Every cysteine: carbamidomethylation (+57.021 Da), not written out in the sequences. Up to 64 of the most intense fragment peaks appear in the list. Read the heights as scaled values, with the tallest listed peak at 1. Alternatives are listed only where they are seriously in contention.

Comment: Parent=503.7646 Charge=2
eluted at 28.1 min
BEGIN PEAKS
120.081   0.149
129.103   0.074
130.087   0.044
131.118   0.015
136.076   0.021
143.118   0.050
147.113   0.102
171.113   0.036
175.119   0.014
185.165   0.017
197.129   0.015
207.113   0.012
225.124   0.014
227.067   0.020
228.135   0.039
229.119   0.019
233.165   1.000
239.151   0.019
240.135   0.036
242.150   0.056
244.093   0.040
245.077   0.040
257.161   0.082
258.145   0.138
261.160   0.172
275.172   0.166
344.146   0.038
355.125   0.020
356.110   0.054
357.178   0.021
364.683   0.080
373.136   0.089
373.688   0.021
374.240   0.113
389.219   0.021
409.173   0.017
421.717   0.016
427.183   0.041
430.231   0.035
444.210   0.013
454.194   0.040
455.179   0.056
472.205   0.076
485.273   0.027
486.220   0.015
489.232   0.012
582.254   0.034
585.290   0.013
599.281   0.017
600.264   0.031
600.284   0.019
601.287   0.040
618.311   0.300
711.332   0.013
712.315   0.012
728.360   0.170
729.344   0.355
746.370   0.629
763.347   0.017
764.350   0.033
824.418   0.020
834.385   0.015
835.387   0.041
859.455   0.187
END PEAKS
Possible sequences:
* FLQDEVQK - 0.99
Mods: none
Calculated monoisotopic mass: 1005.5131 Da
Intensity explained: 85%
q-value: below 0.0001
Organism: Sulfurospirillum multivorans
Precursor neutral mass: 1005.515 Da
Order not fixed by the main ion series: D4-E5
Assigned peaks: F immonium at 120.08, y1-H2O at 129.10, y1-NH3 at 130.09, y1 at 147.11, internal DE-H2O at 227.07, internal VQ at 228.14, internal EV at 229.12, a2 at 233.17, internal LQ at 242.15, internal QD at 244.09, internal DE at 245.08, y2-H2O at 257.16, y2-NH3 at 258.15, b2 at 261.16, y2 at 275.17, internal DEV at 344.15, internal QDE-H2O at 355.13, internal LQD at 357.18, y6-H2O++ at 364.68, internal QDE at 373.14, y6++ at 373.69, y3 at 374.24, b3 at 389.22, y7-NH3++ at 421.72, y7++ at 430.23, internal QDEV at 472.21, y4-H2O at 485.27, internal LQDE at 486.22, y5-NH3 at 601.29, y5 at 618.31, y6-H2O at 728.36, y6-NH3 at 729.34, y6 at 746.37, y7 at 859.46

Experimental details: The study covers Sulfurospirillum multivorans and Sulfurospirillum cavolei NBRC 109482. Recorded for this sample: material: cells; extract: crude extract, short SDS gel cleanup. Digestion was done with trypsin. The measurements used Orbitrap Fusion as the mass spectrometer and HCD for fragmentation.